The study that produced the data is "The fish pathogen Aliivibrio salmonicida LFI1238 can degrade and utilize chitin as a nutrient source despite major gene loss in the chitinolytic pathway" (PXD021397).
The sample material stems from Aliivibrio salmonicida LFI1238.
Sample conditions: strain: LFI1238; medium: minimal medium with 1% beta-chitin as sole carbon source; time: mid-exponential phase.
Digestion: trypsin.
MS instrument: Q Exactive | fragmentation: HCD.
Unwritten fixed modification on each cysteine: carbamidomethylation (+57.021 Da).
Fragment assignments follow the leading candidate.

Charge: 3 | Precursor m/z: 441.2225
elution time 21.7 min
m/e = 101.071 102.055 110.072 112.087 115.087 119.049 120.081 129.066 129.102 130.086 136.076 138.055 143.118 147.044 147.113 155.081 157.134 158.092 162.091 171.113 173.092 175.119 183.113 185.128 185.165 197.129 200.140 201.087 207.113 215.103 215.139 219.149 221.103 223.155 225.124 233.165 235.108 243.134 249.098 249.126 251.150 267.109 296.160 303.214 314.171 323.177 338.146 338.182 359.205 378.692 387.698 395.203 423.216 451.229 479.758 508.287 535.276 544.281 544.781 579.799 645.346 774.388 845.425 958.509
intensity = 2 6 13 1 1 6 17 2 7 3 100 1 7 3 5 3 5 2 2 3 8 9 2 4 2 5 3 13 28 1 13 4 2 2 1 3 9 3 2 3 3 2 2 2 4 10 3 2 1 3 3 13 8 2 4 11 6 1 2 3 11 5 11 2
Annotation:
175.12: y1 +R
338.18: y2 +Y
395.20: y3 +G
508.29: y4 +L
645.35: y5 +H
323.18: y5^2+
774.39: y6 +E
387.70: y6^2+
845.43: y7 +A
423.22: y7^2+
958.51: y8 +I
479.76: y8^2+
544.28: y9^2+ +E
579.80: y10^2+ +A
235.11: b2 +YA
158.09: y1-NH3
378.69: y6-H2O^2+
535.28: y9-H2O^2+
207.11: a2
143.12: int LG-CO
157.13: int IA-CO
171.11: int LG
173.09: int AE-CO
185.13: int IA
201.09: int AE
215.14: int EI-CO
223.16: int HL-CO
225.12: int EI-H2O
243.13: int EI
249.10: int EH-H2O
251.15: int HL
267.11: int EH
296.16: int AEI-H2O
314.17: int AEI
338.15: int AEH
451.23: int IAEH
102.06: immonium E
110.07: immonium H
112.09: immonium R-NH3
136.08: immonium Y
544.78: y9^2+ isotope
Match: YAEIAEHLGYR [99%]
Mods: none
Explained intensity: 81%
Bonds covered: 10 of 10
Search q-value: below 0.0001
Protein match: Aldehyde-alcohol dehydrogenase (adhE, B6ENP6)
Order not shown by the fragments: none